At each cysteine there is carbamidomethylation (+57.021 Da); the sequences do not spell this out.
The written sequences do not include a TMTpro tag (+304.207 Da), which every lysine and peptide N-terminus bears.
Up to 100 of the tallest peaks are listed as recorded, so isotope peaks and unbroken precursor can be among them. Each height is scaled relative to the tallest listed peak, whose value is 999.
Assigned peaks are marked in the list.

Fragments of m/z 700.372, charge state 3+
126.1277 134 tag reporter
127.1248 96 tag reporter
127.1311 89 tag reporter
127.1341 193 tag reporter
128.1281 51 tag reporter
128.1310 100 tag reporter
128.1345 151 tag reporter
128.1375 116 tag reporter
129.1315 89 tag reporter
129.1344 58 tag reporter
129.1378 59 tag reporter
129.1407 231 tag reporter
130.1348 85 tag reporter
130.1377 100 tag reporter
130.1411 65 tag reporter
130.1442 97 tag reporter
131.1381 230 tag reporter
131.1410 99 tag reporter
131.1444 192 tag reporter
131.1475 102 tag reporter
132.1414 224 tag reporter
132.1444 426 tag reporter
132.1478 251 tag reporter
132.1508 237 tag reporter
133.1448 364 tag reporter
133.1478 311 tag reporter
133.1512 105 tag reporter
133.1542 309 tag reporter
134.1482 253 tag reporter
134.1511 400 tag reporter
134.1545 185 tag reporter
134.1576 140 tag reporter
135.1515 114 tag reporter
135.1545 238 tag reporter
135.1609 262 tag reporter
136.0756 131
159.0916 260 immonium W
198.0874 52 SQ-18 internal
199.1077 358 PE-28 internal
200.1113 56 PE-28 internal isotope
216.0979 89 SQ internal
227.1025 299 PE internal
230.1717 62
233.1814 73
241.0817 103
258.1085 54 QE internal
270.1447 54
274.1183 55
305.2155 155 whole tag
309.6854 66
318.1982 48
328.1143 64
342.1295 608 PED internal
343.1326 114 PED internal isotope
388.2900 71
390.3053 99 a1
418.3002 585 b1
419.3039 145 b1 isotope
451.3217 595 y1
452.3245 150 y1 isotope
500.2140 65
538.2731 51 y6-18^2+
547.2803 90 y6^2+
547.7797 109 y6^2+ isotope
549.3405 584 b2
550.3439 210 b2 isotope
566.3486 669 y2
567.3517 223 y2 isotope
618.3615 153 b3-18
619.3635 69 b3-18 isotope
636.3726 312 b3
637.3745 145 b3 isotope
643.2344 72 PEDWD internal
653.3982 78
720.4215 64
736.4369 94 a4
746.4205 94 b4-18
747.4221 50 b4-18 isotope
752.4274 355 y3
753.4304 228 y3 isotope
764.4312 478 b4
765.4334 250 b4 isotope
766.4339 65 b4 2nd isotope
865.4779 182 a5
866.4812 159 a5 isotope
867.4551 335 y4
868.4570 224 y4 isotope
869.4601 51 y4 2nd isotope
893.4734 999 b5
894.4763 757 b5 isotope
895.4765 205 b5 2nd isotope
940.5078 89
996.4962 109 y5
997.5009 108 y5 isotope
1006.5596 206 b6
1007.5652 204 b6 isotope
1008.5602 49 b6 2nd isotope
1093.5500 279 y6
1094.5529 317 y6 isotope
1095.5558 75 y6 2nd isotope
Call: LMSQELPEDWDK 99%
PTMs: only the fixed ones; Elemental formula: C81[13C]14H149N17[15N]4O29S; Monoisotopic mass: 2098.0902 Da; Share of listed intensity explained: 95%; Backbone bonds with an ion: 11 of 11; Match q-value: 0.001; Taxon: Homo sapiens; Peptide ends: one end was not made by the enzyme; Stretches of unproven order: none

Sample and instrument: The sample was obtained from Homo sapiens. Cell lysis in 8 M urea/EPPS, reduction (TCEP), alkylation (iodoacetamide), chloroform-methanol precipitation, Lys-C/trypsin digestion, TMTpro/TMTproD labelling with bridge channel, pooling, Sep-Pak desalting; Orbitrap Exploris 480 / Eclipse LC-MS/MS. Conditions of this sample: material: cells. Proteolysis: trypsin. Fragmentation technique: HCD.